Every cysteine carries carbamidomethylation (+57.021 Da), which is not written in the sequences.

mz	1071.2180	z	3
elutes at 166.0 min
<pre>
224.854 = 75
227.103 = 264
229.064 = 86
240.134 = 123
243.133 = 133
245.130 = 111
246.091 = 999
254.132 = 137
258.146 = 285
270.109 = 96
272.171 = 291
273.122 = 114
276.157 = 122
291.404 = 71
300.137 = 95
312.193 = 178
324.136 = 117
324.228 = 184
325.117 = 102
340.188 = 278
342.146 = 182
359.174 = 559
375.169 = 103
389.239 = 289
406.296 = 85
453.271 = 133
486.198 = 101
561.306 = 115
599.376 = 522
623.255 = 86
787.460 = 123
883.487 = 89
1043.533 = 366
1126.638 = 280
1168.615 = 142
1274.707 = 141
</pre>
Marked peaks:
y2 +EK	276.157
y3 +L	389.239
y5 +PI	599.376
y7 +ST	787.460
y10 +PEI	1126.638
b2 +NM	246.091
b3 +L	359.174
y2-H2O	258.146
b2-NH3	229.064
b3-NH3	342.146
int PE	227.103
int EL	243.133
int FP	245.130
int SQG	273.122
int TPI	312.193
int PIL	324.228
int PEI	340.188
int PILE	453.271
Candidate sequences: {"NMLSSQGSFTETELGEVKFPEISTPILEK": 0.90}
Modified residues: none
Mass error: +9.8 ppm
Explained intensity: 67%
Organism: Chlamydomonas reinhardtii
Precursor neutral mass: 3210.632 Da

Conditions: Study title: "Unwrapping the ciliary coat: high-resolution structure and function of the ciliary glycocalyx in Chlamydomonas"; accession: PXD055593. The sample material stems from Chlamydomonas reinhardtii. Protease used: trypsin. Spectra from Q Exactive HF, fragmentation method HCD.